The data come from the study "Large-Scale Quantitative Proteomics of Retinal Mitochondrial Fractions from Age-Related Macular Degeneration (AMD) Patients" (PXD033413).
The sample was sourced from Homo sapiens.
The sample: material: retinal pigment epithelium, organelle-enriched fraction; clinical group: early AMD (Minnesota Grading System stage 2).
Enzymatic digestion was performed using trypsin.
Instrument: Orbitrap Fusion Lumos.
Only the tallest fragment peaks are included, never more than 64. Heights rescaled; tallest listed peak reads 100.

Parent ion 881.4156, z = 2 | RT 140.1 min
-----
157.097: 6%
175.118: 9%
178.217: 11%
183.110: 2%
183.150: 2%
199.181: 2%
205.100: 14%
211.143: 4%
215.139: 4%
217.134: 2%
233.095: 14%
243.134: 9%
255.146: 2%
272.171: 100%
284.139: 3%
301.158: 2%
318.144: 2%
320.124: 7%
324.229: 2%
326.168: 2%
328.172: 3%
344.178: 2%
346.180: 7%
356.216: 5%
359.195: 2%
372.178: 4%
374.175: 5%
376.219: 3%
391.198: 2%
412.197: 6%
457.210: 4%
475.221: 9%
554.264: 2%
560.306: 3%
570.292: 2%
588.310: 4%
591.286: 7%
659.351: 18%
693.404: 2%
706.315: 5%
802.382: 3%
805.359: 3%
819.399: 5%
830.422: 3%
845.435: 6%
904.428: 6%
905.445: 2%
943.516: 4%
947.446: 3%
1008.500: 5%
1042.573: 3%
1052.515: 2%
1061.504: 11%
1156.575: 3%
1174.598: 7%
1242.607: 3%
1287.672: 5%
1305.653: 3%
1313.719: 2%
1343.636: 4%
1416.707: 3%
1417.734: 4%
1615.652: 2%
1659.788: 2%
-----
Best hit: GDFVTSFYWPWQTK
Est. probability: 90%
Modified residues: none; Chemical formula: C87H112N18O22; Calculated mass: 1760.8199 Da; Matched intensity: 13%; Bonds covered: 7 of 13; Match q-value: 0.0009; Measured neutral mass: 1760.817 Da; Order taken from the database: G1-F3, S6-F7, P10-W11, Q12-K14
Fragment matches:
b(3) 320.12
y(3)-17 359.20
y(3) 376.22
y(5) 659.35
y(6) 845.44
y(7) 1008.50
y(9) 1242.61
y(10) 1343.64